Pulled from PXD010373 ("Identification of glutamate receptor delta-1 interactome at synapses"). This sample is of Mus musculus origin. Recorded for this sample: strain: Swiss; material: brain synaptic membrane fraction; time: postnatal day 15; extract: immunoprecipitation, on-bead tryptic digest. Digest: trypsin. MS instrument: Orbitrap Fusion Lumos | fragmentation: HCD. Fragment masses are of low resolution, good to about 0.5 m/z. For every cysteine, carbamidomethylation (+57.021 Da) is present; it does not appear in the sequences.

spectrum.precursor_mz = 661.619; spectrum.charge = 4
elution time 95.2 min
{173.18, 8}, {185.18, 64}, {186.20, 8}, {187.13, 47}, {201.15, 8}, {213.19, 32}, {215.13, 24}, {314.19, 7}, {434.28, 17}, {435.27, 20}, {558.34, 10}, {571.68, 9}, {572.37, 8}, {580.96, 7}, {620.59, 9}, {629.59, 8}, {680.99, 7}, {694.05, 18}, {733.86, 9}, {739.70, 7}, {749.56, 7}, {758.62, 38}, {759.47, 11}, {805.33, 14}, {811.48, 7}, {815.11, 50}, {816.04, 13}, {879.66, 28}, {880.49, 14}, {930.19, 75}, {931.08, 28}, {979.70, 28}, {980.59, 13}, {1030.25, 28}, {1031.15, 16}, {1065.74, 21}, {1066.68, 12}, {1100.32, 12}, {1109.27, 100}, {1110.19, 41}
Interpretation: LVTLSATVTELEEDLGTARRDLIK, probability 99%
Explained intensity: 65%; Cleavages seen: 11 of 23; From protein: Liprin-alpha 4 (Ppfia4, B8QI36); Measured neutral mass: 2642.447 Da
Ion assignments: a2 185.18, y3(2+) 187.13, b2 213.19, b3 314.19, b12-18(2+) or y16(3+) 620.59, y12(2+) or b13(2+) 694.05, y20(3+) 739.70, y13-18(2+) 749.56, y13(2+) 758.62, y22(3+) 811.48, y14(2+) 815.11, y15(2+) 879.66, y16(2+) 930.19, y17(2+) 979.70, y18(2+) 1030.25, y19(2+) 1065.74, y20-18(2+) 1100.32, y20(2+) 1109.27